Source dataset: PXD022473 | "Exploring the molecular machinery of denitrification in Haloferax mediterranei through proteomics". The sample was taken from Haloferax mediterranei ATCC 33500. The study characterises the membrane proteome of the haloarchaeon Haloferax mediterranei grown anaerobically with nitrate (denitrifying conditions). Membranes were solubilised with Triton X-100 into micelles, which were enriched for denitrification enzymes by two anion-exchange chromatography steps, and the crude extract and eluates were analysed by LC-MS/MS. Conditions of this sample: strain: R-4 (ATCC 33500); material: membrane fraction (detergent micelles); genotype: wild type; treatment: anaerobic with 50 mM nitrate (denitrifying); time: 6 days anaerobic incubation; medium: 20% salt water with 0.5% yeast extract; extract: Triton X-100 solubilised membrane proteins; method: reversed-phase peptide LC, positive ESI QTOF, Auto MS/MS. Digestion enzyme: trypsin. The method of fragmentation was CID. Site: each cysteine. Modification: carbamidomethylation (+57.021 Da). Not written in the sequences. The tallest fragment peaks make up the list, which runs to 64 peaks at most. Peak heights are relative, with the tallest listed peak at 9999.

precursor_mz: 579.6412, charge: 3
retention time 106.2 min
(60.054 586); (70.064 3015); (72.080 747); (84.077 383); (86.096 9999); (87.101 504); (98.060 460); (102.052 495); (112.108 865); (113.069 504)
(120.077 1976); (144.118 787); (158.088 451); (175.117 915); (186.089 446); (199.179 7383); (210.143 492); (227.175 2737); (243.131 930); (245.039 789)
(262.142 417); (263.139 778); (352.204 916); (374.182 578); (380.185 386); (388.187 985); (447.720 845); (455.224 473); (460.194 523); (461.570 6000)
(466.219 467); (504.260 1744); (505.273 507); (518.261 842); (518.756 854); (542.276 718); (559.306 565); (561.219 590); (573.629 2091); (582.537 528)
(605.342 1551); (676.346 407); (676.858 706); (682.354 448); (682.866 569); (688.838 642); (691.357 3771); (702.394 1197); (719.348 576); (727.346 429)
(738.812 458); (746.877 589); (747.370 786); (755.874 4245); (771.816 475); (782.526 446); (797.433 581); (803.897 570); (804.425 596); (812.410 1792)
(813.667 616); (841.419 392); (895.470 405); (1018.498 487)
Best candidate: LLEPGINFIPPFVSR and a calcium ion in place of two protons (+37.947 Da), position not fixed by the fragments, 0.40
Precursor neutral mass: 1735.902 Da
Ion assignments: Imm-P (70.064) | Imm-V (72.080) | Imm-L/I (86.096) | Imm-L/I 13C (87.101) | y1 (175.117) | a2 (199.179) | b2 (227.175) | p-H2O^3 (573.629) | y5 (605.342) | y6 (702.394) | y13-H2O^2 (746.877) | y13-NH3^2 (747.370) | y13^2 (755.874) | y14-NH3^2 (803.897) | y14^2 (812.410) | b9-NH3 (1018.498)